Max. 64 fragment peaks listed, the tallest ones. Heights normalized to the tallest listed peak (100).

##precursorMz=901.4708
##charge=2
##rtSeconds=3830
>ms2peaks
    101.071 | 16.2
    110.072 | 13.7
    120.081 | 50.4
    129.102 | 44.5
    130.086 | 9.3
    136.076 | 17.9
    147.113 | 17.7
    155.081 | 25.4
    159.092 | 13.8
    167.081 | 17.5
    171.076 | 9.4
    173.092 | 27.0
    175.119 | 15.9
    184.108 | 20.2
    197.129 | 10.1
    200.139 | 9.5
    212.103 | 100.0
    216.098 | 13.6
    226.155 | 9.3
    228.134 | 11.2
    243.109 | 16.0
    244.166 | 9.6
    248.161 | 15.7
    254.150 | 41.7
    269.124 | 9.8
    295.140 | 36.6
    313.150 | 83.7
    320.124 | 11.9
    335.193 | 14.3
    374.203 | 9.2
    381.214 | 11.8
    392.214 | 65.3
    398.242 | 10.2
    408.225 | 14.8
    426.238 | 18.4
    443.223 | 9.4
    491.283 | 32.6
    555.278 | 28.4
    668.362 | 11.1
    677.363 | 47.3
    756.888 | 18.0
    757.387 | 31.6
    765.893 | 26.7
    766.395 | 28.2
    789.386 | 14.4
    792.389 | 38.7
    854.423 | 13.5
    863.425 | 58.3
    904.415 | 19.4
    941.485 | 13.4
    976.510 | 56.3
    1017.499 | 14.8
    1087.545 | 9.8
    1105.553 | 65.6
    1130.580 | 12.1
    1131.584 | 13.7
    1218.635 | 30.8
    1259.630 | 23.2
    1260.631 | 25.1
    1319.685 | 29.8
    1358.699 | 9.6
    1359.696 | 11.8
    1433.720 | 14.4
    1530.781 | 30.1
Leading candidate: ATVPNTLELADWVGSTK (high)
Mods: none | Formula: C80H128N20O27 | Monoisotopic mass: 1800.9258 Da | Error: +0.7 ppm | Bond coverage: 15 of 16 | Protein match: Putative helicase Ski2 (tst, Q9BI21) | Organism: Drosophila melanogaster | Measured neutral mass: 1800.927 Da | Peptide ends: one end was not made by the enzyme | Residues whose order the peaks leave open: A1-T2
Fragment ions: 212.10 PN internal; 313.15 PNT internal; 1105.55 y10; 392.21 y4; 863.43 y8; 976.51 y9; 677.36 y6; 129.10 y1-H2O; 254.15 b3-H2O; 792.39 y7; 295.14 PNT-H2O internal; 491.28 y5; 757.39 y14-NH3(2+); 1218.64 y11; 1530.78 y14; 1319.69 y12; 555.28 PNTLE internal; 766.40 y14(2+) iso1; 173.09 b2; 765.89 y14(2+); 155.08 b2-H2O; 184.11 PN-CO internal; 426.24 PNTL internal; 756.89 y14-H2O(2+); 147.11 y1; 248.16 y2; 1433.72 y13; 335.19 y3; 159.09 immonium W; 216.10 NT internal; 668.36 PNTLEL internal; 197.13 VP internal; 1087.55 y10-H2O; 244.17 a3; 130.09 y1-NH3; 374.20 y4-H2O

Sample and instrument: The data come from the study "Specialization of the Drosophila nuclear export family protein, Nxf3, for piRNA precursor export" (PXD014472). organism=Drosophila melanogaster. Digested with trypsin. Fragmentation by HCD; spectra measured on Q Exactive HF.